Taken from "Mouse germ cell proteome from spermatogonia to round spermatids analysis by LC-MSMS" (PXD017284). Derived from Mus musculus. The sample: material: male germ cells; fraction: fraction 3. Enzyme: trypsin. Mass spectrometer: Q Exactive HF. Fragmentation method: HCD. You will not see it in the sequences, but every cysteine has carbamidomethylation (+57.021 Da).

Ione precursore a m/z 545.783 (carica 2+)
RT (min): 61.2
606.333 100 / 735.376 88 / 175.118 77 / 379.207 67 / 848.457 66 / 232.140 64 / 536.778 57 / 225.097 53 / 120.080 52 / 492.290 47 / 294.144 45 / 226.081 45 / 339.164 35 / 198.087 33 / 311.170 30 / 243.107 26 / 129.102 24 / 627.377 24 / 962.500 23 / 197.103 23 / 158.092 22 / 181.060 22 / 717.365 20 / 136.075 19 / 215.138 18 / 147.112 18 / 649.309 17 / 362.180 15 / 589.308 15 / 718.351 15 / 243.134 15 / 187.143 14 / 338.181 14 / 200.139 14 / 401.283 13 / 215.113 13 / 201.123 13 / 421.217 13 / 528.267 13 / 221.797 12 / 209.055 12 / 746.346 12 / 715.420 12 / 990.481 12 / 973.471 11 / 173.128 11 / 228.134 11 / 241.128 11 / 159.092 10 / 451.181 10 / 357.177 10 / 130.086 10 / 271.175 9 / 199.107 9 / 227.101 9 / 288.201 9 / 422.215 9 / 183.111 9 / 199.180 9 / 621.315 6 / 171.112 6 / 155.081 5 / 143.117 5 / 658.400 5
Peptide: QNLENLFGR
Estimated probability: 99%
Mods: none; Monoisotopic mass: 1089.5567 Da; Matched intensity: 65%; Bonds covered: 8 of 8; Source protein: PC-esterase domain-containing protein 1B (Pced1b, Q8BGX1); Position in protein: 141-149; Taxon: Mus musculus; Order taken from the database: none
Ions assigned:
| m/z | ion |
|---|---|
| 120.080 | Imm-F |
| 158.092 | y1-17 |
| 175.118 | y1 |
| 200.139 | int NL-28 |
| 215.113 | a2 |
| 215.138 | int LE-28 |
| 225.097 | b2-18 |
| 226.081 | b2-17 |
| 228.134 | int NL |
| 232.140 | y2 |
| 243.107 | b2 |
| 243.134 | int LE |
| 338.181 | b3-18 |
| 339.164 | b3-17 |
| 357.177 | int NLE |
| 362.180 | y3-17 |
| 379.207 | y3 |
| 492.290 | y4 |
| 536.778 | p-18^2 |
| 589.308 | y5-17 |
| 606.333 | y5 |
| 717.365 | y6-18 |
| 718.351 | y6-17 |
| 735.376 | y6 |
| 848.457 | y7 |
| 962.500 | y8 |
Another precursor seems to contribute: TRYPMLENPEILR, 3+, precursor 544.62. Ions: y2 288.201, y3 401.283, b3 421.217, y5 627.377, b5 649.309